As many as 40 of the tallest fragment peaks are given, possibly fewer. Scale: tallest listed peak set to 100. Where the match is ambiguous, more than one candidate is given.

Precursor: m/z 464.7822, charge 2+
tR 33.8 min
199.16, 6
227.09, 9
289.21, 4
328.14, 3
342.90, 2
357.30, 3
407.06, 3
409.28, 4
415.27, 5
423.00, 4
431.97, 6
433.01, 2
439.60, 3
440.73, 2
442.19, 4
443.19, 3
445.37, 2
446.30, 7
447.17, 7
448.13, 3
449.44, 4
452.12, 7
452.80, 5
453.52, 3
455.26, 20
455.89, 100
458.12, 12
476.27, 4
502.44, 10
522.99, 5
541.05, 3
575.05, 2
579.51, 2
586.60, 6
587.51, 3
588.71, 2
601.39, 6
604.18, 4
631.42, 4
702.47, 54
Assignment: ILTVNVNR - secure, 98%
Modified residues: none
Elemental formula: C40H73N13O12
Calculated mass: 927.5502 Da
Explained intensity: 58%
Bond coverage: 4 of 7
From protein: Protocadherin Fat 4 (CGI_10011029, K1QB61)
Protein positions: 1482-1489
Protein's organism: Magallana gigas
Observed mass: 927.550 Da
Residues the ladder does not order: N5-V6, N7-R8
Peak annotations: [(199.16, "a2"), (227.09, "b2"), (289.21, "y2"), (328.14, "b3"), (409.28, "b4-H2O"), (455.89, "precursor-H2O++"), (502.44, "y4"), (601.39, "y5"), (702.47, "y6")]

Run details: The origin of the sample is Magallana gigas. Recorded for this sample: material: gill mitochondria. Enzyme: trypsin. Which fragmentation method? CID. Fragment m/z values are accurate only to about 0.5.